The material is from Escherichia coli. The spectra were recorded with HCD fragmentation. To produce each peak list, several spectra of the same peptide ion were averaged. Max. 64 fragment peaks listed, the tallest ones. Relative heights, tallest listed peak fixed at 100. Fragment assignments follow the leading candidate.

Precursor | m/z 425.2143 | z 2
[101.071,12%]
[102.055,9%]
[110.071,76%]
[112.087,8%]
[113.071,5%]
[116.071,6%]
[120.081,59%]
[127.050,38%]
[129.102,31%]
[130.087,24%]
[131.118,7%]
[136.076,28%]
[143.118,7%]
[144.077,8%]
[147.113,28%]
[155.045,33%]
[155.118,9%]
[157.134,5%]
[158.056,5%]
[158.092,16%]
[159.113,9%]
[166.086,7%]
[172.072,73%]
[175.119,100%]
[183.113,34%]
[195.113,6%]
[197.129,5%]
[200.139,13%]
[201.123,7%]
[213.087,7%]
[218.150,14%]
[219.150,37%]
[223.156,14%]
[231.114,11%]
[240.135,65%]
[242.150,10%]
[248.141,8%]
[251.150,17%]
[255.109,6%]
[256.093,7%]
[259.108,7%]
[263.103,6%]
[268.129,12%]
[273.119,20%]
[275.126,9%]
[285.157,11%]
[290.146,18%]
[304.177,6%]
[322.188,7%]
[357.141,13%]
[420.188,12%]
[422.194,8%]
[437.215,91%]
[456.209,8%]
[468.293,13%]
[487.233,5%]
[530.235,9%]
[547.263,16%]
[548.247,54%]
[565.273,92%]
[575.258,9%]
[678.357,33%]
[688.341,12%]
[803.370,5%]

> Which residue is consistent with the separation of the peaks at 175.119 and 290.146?
The gap is 115.027, which matches aspartate (D), residue mass 115.027.

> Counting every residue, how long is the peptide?
It has 7 residues.

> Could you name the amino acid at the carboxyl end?
That is arginine (R).

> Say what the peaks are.
- 175.119: y1
- 290.146: y2
- 437.215: y3
- 565.273: y4
- 678.357: y5
- 172.072: b2
- 285.157: b3
- 158.092: y1-NH3
- 273.119: y2-NH3
- 420.188: y3-NH3
- 547.263: y4-H2O
- 548.247: y4-NH3
- 155.045: b2-NH3
- 268.129: b3-NH3
- 144.077: a2
- 242.150: int. IQ
- 263.103: int. FD
- 101.071: immonium Q
- 112.087: immonium R-NH3
- 120.081: immonium F

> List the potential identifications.
GNIQFDR
Probability correct: 99%
Close rivals: -

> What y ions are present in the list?
y1, y2, y3, y4 and y5.